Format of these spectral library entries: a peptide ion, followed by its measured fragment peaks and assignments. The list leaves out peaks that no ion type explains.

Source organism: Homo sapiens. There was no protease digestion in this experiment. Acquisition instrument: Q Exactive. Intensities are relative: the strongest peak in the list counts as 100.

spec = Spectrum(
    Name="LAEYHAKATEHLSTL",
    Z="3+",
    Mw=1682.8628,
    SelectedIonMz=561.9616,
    peakList=[
    (102.056, 5, "imm. E"),
    (110.072, 25, "imm. H"),
    (132.102, 19, "y1"),
    (136.076, 6, "imm. Y"),
    (157.134, 50, "a2"),
    (185.129, 34, "b2"),
    (189.087, 8, "internal ST"),
    (201.088, 6, "internal AE"),
    (233.150, 18, "y2"),
    (301.130, 8, "internal YH"),
    (314.172, 6, "b3"),
    (430.173, 7, "internal EYH"),
    (501.208, 15, "internal AEYH"),
    (685.860, 8, "y12^2+"),
    (871.451, 10, "y8"),
    (999.545, 11, "y9"),
    (1070.584, 9, "y10"),
    (1207.644, 20, "y11"),
    (1223.616, 22, "a11"),
    (1233.600, 13, "b11-H2O"),
    (1251.613, 66, "b11"),
    (1336.702, 10, "a12"),
    (1364.692, 17, "b12"),
    (1451.733, 20, "b13"),
    (1481.735, 24, "y13-H2O"),
    (1499.754, 55, "y13"),
    (1534.762, 33, "b14-H2O"),
    (1552.776, 19, "b14"),
    (1570.788, 100, "y14")
]
)
Posterior probability: 99%

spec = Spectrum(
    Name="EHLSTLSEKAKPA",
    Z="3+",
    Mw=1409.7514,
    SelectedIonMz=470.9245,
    peakList=[
    (102.056, 13, "a1"),
    (110.072, 36, "imm. H"),
    (187.108, 100, "y2"),
    (189.087, 12, "internal ST"),
    (200.140, 13, "internal KA"),
    (201.125, 7, "internal LS"),
    (249.099, 85, "b2-H2O"),
    (249.157, 8, "y5-NH3^2+"),
    (267.108, 46, "b2"),
    (328.233, 16, "internal KAK"),
    (329.180, 7, "internal EKA"),
    (362.183, 26, "b3-H2O"),
    (380.192, 16, "b3"),
    (386.243, 8, "y4"),
    (416.214, 15, "internal SEKA"),
    (422.256, 7, "y8^2+"),
    (449.214, 7, "b8^2+"),
    (514.333, 9, "y5"),
    (550.260, 14, "b5-H2O"),
    (572.832, 14, "y11^2+"),
    (730.406, 20, "y7"),
    (1031.577, 60, "y10"),
    (1281.715, 59, "y12")
]
)
Posterior probability: 99%

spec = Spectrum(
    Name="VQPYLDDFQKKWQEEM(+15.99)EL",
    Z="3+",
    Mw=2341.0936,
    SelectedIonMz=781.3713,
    peakList=[
    (120.081, 2, "imm. F"),
    (136.076, 1, "imm. Y"),
    (200.139, 2, "a2"),
    (211.107, 11, "b2-NH3"),
    (228.134, 21, "b2"),
    (233.128, 7, "internal PY-CO"),
    (243.133, 2, "y2-H2O"),
    (259.073, 1, "internal EM(+15.99)-H2O"),
    (261.123, 7, "internal PY"),
    (277.084, 2, "internal EM(+15.99)"),
    (374.207, 2, "internal PYL"),
    (408.180, 2, "y3"),
    (489.233, 4, "internal PYLD"),
    (604.261, 4, "internal PYLDD"),
    (960.437, 1, "b8-H2O"),
    (1044.504, 1, "y8-CH4SO"),
    (1057.990, 1, "y16^2+"),
    (1108.496, 2, "y8"),
    (1236.594, 2, "y9"),
    (1511.718, 1, "y11"),
    (1626.744, 2, "y12"),
    (1723.757, 1, "y13-H2O"),
    (1741.771, 3, "y13"),
    (1837.823, 2, "y14-NH3"),
    (1854.843, 11, "y14"),
    (2000.891, 2, "y15-NH3"),
    (2017.916, 4, "y15"),
    (2050.974, 32, "y16-CH4SO"),
    (2096.960, 5, "y16-H2O"),
    (2114.966, 100, "y16"),
    (2225.018, 2, "y17-H2O"),
    (2225.995, 2, "y17-NH3")
]
)
Posterior probability: 99%